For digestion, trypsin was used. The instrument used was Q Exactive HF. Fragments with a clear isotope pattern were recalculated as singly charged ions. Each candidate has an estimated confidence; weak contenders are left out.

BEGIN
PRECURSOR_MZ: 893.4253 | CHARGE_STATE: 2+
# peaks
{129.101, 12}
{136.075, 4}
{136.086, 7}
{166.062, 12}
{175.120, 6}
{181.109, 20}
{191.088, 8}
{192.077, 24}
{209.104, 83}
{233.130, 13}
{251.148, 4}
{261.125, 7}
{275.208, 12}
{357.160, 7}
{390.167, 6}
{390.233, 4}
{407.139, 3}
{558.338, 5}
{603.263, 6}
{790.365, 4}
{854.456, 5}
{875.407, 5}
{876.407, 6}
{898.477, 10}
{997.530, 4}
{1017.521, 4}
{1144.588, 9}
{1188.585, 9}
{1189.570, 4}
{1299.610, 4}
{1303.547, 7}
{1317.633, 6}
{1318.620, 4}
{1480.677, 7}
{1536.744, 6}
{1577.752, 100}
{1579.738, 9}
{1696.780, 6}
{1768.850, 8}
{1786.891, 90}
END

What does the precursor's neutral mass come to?
That works out to 1784.836 Da: (m/z − 1.00728) × 2.

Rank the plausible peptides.
AHPYEGNYSTYLDKK - high, 99%

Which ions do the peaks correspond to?
275.21 → y2
390.23 → y3
854.46 → y7
1017.52 → y8
1188.59 → y10
1317.63 → y11
1480.68 → y12
1577.75 → y13
209.10 → b2
129.10 → y1-18
1299.61 → y11-18
1696.78 → y14-18
181.11 → a2
233.13 → internal PY-28
261.13 → internal PY
390.17 → internal PYE
136.08 → imm Y

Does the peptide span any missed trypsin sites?
n = 1; after K14.

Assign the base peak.
m/z 1577.752 is y13: the last 13 residues (PYEGNYSTYLDKK), charge 1+.

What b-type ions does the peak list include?
b2.

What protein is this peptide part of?
Energy-dependent translational throttle protein EttA (ettA, A0ABY3Z888), residues 234 to 248.